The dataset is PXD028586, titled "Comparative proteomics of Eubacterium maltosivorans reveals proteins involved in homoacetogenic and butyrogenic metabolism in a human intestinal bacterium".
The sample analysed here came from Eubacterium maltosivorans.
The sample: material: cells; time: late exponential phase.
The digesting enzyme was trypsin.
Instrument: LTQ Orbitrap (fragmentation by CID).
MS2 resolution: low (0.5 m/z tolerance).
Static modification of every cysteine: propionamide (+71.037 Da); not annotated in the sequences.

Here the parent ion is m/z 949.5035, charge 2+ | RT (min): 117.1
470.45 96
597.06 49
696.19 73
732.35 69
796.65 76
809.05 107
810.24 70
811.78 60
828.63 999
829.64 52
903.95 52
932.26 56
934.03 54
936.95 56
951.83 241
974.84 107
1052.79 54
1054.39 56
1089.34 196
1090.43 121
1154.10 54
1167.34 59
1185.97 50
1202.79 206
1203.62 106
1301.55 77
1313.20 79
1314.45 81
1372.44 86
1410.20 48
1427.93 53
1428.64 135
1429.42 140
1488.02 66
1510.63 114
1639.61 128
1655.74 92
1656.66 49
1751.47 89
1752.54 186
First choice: IEPADAVIDEIM[Oxidation]DPILK [0.90]
Modifications: oxidation on M12
Molecular formula: C84H140N18O29S
Precursor mass error: +9.0 ppm
Bonds covered: 8 of 16
Ions assigned:
* 470.45 = y4+
* 597.06 = b6+
* 696.19 = b7+
* 732.35 = y6+
* 809.05 = b8+
* 810.24 = b8+ iso1
* 828.63 = y15++
* 1089.34 = y9+
* 1090.43 = y9+ iso1
* 1202.79 = y10+
* 1203.62 = y10+ iso1
* 1301.55 = y11+
* 1372.44 = y12+
* 1428.64 = b13+
* 1655.74 = y15+
* 1656.66 = y15+ iso1
* 1751.47 = b16+